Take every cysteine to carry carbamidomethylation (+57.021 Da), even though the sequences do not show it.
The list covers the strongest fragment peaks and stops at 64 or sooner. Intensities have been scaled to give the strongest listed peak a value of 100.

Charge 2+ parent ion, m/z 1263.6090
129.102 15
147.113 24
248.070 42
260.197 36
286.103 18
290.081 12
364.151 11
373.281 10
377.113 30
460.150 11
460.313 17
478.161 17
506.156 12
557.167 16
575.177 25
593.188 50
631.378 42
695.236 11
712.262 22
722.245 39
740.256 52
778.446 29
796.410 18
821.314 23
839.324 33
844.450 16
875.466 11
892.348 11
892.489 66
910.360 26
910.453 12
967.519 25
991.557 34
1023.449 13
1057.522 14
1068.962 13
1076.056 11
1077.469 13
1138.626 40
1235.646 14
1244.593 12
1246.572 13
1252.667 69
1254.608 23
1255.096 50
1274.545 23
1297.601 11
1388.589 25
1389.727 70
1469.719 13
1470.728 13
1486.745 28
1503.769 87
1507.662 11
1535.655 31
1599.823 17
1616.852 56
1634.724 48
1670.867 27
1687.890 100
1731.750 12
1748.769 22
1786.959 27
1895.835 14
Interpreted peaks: y1 +K at 147.113, y2 +I at 260.197, y3 +L at 373.281, y4 +S at 460.313, y6 +GN at 631.378, y7 +F at 778.446, y8 +N at 892.489, y9 +V at 991.557, y10 +F at 1138.626, y11 +N at 1252.667, y12 +H at 1389.727, y13 +N at 1503.769, y14 +L at 1616.852, y15 +A at 1687.890, y15²⁺ at 844.450, y16 +V at 1786.959, y17²⁺ +F at 967.519, b2 +SC at 248.070, b3 +E at 377.113, b4 +T at 478.161, b5 +D at 593.188, b6 +F at 740.256, b7 +V at 839.324, b8 +A at 910.360, b9 +L at 1023.449, b11 +NH at 1274.545, b12 +N at 1388.589, b13 +F at 1535.655, b14 +V at 1634.724, b15 +N at 1748.769, b16 +F at 1895.835, b19²⁺ +GNS at 1077.469, y1-H2O at 129.102, y8-NH3 at 875.466, y11-NH3 at 1235.646, y13-NH3 at 1486.745, y14-NH3 at 1599.823, y15-NH3 at 1670.867, b4-H2O at 460.150, b5-H2O at 575.177, b6-H2O at 722.245, b7-H2O at 821.314, b8-H2O at 892.348, b15-NH3 at 1731.750, b19-NH3²⁺ at 1068.962, a6 at 712.262, a13 at 1507.662, precursor-H2O²⁺ at 1254.608, precursor-NH3²⁺ at 1255.096, int(CE) at 290.081, int(TDF) at 364.151, int(CETD) at 506.156
Top hit: SCETDFVALNHNFVNFGNSLIK (0.99)
Modifications: only the fixed ones
Molecular formula: C112H168N30O35S
Calculated mass: 2525.2009 Da
Intensity explained: 91%
Backbone bonds with an ion: 19 of 21
Stretches of unproven order: S1-C2, G17-N18

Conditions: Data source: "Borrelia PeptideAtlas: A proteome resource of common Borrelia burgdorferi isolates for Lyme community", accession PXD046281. Source species: Borreliella burgdorferi. The sample: run type: fraction series; strain: B31-5A4; extract: total proteome, high pH reversed-phase fractionation; fraction: fraction 10.